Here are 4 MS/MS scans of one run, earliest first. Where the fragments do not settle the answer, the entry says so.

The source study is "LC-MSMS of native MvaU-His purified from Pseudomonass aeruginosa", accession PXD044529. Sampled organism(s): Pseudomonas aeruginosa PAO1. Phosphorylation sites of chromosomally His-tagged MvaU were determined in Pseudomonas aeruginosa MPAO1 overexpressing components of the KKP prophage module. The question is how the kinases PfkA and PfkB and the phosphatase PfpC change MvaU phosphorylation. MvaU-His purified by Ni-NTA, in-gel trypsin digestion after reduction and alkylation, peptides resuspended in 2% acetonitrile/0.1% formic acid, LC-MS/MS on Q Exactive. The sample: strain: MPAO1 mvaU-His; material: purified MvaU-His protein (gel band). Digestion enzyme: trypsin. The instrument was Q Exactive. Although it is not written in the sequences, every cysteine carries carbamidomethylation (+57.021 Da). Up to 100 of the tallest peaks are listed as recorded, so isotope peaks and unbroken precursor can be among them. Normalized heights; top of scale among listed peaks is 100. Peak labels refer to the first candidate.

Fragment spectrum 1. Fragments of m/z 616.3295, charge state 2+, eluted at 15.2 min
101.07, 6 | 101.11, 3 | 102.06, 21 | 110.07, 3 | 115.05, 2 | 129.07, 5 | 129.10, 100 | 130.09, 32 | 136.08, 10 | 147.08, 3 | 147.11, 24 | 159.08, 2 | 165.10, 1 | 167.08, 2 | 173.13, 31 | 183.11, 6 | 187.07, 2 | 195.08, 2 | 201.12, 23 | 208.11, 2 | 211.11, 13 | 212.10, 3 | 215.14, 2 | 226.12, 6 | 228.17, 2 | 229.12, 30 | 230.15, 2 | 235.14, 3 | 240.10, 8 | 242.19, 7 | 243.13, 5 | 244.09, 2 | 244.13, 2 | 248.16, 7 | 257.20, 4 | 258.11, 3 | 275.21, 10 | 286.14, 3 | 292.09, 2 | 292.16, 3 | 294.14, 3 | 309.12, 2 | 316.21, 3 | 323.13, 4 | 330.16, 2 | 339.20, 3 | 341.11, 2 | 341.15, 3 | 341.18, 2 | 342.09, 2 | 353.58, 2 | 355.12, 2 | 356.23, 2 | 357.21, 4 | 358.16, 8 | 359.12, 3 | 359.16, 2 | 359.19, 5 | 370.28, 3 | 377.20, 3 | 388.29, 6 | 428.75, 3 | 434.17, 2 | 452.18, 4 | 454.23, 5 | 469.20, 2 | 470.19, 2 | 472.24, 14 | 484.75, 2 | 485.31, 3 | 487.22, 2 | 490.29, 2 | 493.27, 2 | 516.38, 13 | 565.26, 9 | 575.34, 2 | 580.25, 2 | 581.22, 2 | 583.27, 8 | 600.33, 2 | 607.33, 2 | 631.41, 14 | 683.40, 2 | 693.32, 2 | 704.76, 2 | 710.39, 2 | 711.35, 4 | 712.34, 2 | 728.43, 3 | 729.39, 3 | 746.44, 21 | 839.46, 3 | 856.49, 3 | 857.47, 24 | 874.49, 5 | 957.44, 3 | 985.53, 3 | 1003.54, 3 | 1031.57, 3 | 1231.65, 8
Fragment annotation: 101.07 is immonium Q, 101.11 is immonium K, 102.06 is immonium E, 129.10 is y1-18, 130.09 is y1-17, 147.11 is y1, 201.12 is a2, 211.11 is b2-18, 229.12 is b2, 257.20 is y2-18, 275.21 is y2, 316.21 is y5^2+, 330.16 is a3, 357.21 is int(DKL), 358.16 is b3, 359.12 is int(QDD), 359.16 is int(DDK), 370.28 is y3-18, 388.29 is y3, 428.75 is y7-18^2+, 472.24 is int(DDKL), 487.22 is int(QDDK), 493.27 is y8-18^2+, 516.38 is y4, 607.33 is p-18^2+, 631.41 is y5, 728.43 is y6-18, 746.44 is y6, 856.49 is y7-18, 857.47 is y7-17, 874.49 is y7, 957.44 is b8, 985.53 is y8-18, 1003.54 is y8, 1231.65 is p
Likeliest peptide: (fo)-SLEQDDKLKK, 0.80; else S(fo)LEQDDKLKK, 0.05
The doubt is over which residue is modified.

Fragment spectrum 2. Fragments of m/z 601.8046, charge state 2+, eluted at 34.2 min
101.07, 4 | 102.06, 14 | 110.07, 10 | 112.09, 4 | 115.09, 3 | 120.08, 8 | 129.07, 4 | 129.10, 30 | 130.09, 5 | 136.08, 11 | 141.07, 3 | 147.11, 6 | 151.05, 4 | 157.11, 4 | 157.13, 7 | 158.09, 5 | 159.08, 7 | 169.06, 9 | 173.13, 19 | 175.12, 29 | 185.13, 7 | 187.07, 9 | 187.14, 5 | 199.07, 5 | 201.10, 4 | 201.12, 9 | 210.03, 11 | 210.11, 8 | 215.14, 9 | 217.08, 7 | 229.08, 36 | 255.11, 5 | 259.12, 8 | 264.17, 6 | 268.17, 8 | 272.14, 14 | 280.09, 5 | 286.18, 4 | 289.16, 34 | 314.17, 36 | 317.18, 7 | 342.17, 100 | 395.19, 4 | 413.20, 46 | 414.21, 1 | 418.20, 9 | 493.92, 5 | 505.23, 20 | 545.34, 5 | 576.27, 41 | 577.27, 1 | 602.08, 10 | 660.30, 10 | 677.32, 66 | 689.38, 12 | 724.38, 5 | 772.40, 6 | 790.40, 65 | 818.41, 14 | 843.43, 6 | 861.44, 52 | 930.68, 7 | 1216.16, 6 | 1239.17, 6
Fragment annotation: 102.06 is immonium E, 112.09 is immonium R-17, 141.07 is int(AS-18), 157.11 is y1-18, 157.13 is int(AL-28), 158.09 is y1-17, 159.08 is int(AS), 175.12 is y1, 185.13 is int(AL), 187.14 is int(LT-28), 199.07 is int(SE-18), 215.14 is int(LT), 217.08 is int(SE), 229.08 is b2, 268.17 is int(ALT-18), 272.14 is y2-17, 286.18 is int(ALT), 289.16 is y2, 314.17 is a3, 342.17 is b3, 395.19 is b4-18, 413.20 is b4, 414.21 is b4 iso1, 418.20 is y3, 505.23 is y4, 576.27 is y5, 577.27 is y5 iso1, 660.30 is y6-17, 677.32 is y6, 772.40 is y7-18, 790.40 is y7, 843.43 is y8-18, 861.44 is y8
Likeliest peptide: (fo)-EALALTASENR, 0.90
Share of listed intensity explained: 72%
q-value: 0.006
Residues the ladder does not order: E1-A2

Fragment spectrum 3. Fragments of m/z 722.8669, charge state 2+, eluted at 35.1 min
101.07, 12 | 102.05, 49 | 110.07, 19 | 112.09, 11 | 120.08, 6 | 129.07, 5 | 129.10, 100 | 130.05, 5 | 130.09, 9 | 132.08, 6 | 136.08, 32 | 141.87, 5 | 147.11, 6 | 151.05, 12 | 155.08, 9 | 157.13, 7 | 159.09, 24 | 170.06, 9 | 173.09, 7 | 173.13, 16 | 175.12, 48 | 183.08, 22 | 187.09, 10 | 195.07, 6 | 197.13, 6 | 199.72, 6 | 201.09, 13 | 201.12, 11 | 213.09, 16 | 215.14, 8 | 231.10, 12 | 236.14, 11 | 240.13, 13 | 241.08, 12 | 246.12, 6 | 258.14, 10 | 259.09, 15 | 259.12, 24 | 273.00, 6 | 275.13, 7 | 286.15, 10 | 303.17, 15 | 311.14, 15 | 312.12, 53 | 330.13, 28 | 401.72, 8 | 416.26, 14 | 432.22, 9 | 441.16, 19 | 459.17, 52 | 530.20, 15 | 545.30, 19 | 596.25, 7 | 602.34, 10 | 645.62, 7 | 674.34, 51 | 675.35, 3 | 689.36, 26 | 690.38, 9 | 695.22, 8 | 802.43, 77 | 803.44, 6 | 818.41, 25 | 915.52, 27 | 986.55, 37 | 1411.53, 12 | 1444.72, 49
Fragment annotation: 101.07 is immonium Q, 102.05 is immonium E, 112.09 is immonium R-17, 173.09 is a2, 175.12 is y1, 183.08 is b2-18, 201.09 is b2, 213.09 is int(TE-18), 231.10 is int(TE), 240.13 is int(KE-18), 241.08 is int(EE-18), 258.14 is int(KE), 259.09 is int(EE), 286.15 is y2-18, 312.12 is b3-18, 330.13 is b3, 401.72 is y6^2+, 432.22 is y3, 441.16 is b4-18, 459.17 is b4, 530.20 is b5, 545.30 is y4, 674.34 is y5, 675.35 is y5 iso1, 802.43 is y6, 803.44 is y6 iso1, 915.52 is y7, 986.55 is y8, 1444.72 is p
Likeliest peptide: (fo)-ATEEAIKELQER, 0.80; else AT(fo)EEAIKELQER, 0.05
The doubt is over which residue is modified.

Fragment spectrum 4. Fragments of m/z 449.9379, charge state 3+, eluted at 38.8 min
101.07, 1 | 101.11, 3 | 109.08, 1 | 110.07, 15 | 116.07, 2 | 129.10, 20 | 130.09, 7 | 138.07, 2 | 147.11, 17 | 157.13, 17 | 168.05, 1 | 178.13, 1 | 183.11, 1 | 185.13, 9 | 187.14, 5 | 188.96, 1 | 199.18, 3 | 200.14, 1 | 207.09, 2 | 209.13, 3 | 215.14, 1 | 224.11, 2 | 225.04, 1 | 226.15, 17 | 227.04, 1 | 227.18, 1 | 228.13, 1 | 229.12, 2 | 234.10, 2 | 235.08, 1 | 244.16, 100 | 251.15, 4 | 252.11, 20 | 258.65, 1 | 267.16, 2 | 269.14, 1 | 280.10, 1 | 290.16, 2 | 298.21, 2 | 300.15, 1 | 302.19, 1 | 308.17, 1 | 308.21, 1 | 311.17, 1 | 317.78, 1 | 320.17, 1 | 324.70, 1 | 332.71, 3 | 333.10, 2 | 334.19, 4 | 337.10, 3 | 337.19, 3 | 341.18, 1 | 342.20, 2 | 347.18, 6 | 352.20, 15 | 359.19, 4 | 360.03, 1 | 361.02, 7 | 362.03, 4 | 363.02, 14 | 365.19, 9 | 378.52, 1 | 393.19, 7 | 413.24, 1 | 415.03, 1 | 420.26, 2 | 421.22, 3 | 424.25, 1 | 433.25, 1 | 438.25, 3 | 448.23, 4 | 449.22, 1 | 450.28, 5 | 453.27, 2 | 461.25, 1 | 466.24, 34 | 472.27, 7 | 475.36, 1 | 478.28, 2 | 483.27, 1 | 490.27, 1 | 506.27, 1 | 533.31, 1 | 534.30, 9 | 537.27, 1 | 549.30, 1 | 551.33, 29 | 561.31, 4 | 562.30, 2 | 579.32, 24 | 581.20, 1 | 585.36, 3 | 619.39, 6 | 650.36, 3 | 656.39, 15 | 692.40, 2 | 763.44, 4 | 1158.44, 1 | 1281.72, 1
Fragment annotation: 101.11 is immonium K, 110.07 is immonium H, 129.10 is y1-18, 130.09 is y1-17, 147.11 is y1, 157.13 is int(IA-28), 185.13 is int(IA), 187.14 is a2, 199.18 is int(II-28), 200.14 is int(NI-28), 215.14 is b2, 224.11 is int(HN-28), 226.15 is y2-18, 227.18 is int(II), 228.13 is int(NI), 229.12 is int(LD), 244.16 is y2, 251.15 is int(LH), 252.11 is int(HN), 298.21 is int(IIA), 334.19 is b3-18, 341.18 is y3-18, 342.20 is int(ILD), 352.20 is b3, 359.19 is y3, 365.19 is int(LHN), 413.24 is int(AILD), 438.25 is a4, 448.23 is b4-18, 466.24 is b4, 472.27 is y4, 478.28 is int(LHNI), 551.33 is a5, 561.31 is b5-18, 562.30 is b5-17, 579.32 is b5, 585.36 is y5, 656.39 is y6, 692.40 is b6, 763.44 is b7
Likeliest peptide: TLHNIIAILDPK, 0.99
Share of listed intensity explained: 76%
Residues the ladder does not order: T1-L2